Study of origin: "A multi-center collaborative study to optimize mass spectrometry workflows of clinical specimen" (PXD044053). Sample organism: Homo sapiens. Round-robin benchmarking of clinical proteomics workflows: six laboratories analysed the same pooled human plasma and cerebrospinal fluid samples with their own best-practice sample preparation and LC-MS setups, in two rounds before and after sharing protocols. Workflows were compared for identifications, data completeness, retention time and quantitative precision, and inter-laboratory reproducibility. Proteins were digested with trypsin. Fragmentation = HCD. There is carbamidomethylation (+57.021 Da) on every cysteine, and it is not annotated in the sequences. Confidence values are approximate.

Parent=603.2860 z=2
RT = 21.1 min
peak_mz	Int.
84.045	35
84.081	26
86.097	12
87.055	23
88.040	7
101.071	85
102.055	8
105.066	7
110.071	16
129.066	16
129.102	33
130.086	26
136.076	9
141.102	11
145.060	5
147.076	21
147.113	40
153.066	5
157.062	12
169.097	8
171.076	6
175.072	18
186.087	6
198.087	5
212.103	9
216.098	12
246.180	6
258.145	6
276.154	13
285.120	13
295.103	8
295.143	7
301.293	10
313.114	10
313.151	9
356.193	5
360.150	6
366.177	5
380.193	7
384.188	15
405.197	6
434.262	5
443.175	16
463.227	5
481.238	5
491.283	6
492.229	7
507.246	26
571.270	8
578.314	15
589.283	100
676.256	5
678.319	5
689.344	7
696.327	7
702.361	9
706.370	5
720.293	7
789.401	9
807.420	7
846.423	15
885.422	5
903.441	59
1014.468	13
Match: SSQGGSLPSEEK (prob. 99%)
PTMs: none
Elemental formula: C48H80N14O22
Calculated mass: 1204.5572 Da
Backbone bonds with an ion: 10 of 11
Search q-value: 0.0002
From protein: Secretogranin-1 (CHGB, P05060)
Position in protein: 293-304
Peak identities: y1 (147.11); y2 (276.15); y3 (405.20); y4 (492.23); y5 (589.28); y6 (702.36); y7 (789.40); y8 (846.42); y9 (903.44); b2 (175.07); b4 (360.15); y1-18 (129.10); y1-17 (130.09); y2-18 (258.15); y5-18 (571.27); y9-18 (885.42); y10-17 (1014.47); y10-18(2+) (507.25); b2-18 (157.06); b3-18 (285.12); b8-18 (696.33); a2 (147.08); int(GS) (145.06); int(QG) (186.09); int(SQ-18) (198.09); int(SQ) (216.10); int(PSEE) (443.18); immonium E-18 (84.05); immonium K-17 (84.08); immonium L/I (86.10); immonium Q (101.07); immonium E (102.06)